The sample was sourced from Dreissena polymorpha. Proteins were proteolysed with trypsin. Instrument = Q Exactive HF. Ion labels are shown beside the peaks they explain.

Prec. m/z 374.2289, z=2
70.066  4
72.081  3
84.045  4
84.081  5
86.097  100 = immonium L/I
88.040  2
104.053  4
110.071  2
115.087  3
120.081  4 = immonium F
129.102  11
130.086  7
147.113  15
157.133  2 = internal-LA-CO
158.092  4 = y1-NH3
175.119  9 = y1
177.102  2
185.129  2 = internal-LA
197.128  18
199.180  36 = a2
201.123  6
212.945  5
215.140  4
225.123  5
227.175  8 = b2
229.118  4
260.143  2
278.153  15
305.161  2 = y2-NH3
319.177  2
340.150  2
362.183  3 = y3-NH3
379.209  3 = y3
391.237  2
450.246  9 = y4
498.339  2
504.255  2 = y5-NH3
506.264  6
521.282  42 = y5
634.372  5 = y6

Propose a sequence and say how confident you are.
LLAAGFR (prob. 99%)